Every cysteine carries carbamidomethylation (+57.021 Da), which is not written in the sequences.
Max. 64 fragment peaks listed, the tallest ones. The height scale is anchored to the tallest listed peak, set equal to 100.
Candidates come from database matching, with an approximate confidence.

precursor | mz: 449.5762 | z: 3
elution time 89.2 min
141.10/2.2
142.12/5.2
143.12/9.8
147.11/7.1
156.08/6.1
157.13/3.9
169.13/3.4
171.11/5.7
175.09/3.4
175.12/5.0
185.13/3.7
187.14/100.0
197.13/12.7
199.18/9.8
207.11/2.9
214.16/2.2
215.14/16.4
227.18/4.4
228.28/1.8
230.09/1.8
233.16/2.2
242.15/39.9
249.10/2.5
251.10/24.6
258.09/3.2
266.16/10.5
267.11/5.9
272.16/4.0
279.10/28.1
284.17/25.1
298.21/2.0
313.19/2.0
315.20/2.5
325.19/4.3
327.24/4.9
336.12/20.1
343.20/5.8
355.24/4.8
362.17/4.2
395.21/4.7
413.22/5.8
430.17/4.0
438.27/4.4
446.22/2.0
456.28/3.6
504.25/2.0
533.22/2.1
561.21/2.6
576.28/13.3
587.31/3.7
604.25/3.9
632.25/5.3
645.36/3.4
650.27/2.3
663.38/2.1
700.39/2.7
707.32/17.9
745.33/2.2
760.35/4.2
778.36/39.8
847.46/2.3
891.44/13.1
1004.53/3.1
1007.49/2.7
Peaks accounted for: 147.11 is y1 | 284.17 is y2 | 413.22 is y3 | 207.11 is y3++ | 576.28 is y4 | 707.32 is y5 | 778.36 is y6 | 891.44 is y7 | 446.22 is y7++ | 1004.53 is y8 | 215.14 is b2 | 272.16 is b3 | 343.20 is b4 | 456.28 is b5 | 266.16 is y2-H2O | 395.21 is y3-H2O | 760.35 is y6-H2O | 197.13 is b2-H2O | 325.19 is b4-H2O | 438.27 is b5-H2O | 187.14 is a2 | 315.20 is a4 | 143.12 is LG-CO internal | 157.13 is AL-CO internal | 171.11 is LG internal | 185.13 is AL internal | 199.18 is LI-CO internal | 227.18 is LI internal | 242.15 is LGA internal | 249.10 is EH-H2O internal | 267.11 is EH internal | 298.21 is ALI internal | 355.24 is LGAL internal | 561.21 is MYEH internal
Potential peptides:
1) TLGALIAMYEHK | 99%
PTMs: none
Elemental formula: C61H99N15O17S
Calculated monoisotopic mass: 1345.7064 Da
Explained intensity: 71%
Backbone bonds with an ion: 10 of 11
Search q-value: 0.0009
Source protein: Glucose-6-phosphate isomerase (778462, Q2F5I6)
Protein positions: 489-500
Species: Bombyx mori
Peptide ends: one end was not made by the enzyme
Stretches of unproven order: T1-L2

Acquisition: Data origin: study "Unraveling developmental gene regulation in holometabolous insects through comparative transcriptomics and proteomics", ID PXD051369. The sample material stems from Bombyx mori. Recorded for this sample: material: whole animal; time: pupa, day 3 post-pupation; stage: pupa. The digesting enzyme was trypsin. Recorded with HCD fragmentation (instrument: Orbitrap Exploris 480).